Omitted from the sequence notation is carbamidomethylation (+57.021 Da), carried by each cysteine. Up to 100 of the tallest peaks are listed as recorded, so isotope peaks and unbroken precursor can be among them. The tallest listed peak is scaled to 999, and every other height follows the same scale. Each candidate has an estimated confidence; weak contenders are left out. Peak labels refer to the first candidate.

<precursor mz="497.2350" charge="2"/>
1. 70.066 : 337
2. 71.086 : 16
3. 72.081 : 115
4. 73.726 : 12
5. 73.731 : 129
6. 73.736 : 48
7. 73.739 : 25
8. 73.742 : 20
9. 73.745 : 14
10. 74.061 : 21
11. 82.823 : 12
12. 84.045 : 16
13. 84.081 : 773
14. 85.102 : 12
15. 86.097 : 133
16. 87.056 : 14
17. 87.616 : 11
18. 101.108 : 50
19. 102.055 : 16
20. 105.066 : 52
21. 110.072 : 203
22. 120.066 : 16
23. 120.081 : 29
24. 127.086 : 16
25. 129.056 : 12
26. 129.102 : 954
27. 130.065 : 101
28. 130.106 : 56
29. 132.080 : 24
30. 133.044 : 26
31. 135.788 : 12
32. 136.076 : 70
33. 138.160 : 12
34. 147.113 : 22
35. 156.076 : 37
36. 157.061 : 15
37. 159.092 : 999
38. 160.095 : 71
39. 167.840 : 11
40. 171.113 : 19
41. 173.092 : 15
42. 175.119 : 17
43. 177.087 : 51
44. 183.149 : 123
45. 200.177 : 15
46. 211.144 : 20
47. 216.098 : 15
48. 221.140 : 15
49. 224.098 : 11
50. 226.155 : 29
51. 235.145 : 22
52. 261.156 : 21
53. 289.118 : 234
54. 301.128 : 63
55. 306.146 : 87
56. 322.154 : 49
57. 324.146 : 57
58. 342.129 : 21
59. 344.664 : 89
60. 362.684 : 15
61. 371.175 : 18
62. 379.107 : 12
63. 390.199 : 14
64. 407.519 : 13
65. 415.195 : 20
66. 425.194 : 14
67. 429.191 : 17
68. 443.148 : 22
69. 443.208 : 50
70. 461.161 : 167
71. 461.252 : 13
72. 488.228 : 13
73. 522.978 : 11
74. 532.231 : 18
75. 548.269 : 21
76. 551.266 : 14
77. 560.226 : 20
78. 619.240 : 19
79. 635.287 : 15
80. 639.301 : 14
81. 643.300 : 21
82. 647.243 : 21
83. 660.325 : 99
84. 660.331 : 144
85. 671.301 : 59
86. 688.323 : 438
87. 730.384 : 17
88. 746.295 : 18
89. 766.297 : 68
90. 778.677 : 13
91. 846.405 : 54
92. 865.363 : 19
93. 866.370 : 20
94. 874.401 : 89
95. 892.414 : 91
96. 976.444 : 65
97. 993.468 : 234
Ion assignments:
y1 120.066
y2 306.146
y3 443.208
y5 766.297
y6 865.363
b4 551.266
b5 688.323
b5++ 344.664
b6 874.401
y1-H2O 102.055
y3-H2O 425.194
b2-NH3 211.144
b3-NH3 371.175
b5-NH3 671.301
b6-NH3++ 429.191
a1 101.108
a2 200.177
a5 660.331
a6 846.405
p-H2O++ 488.228
CYH internal 461.161
VCYH internal 560.226
CYHW internal 647.243
imm(V) 72.081
imm(T) 74.061
imm(K-NH3) 84.081
imm(H) 110.072
imm(C(cam)) 133.044
imm(Y) 136.076
imm(W) 159.092
imm(W) isotope 160.095
y6 isotope 866.370
Top hit: KVCYHWT
How sure: very likely, 95%
PTMs: only the fixed ones; Elemental formula: C46H64N12O11S; Cleavages seen: 5 of 6; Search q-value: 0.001; Neutral mass: 992.455 Da; Termini: one end was not made by the enzyme

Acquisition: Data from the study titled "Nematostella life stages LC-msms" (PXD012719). Sample from Nematostella vectensis. The protease here was trypsin. MS/MS acquired on Q Exactive. Note that fragments of known charge are reported as if singly charged.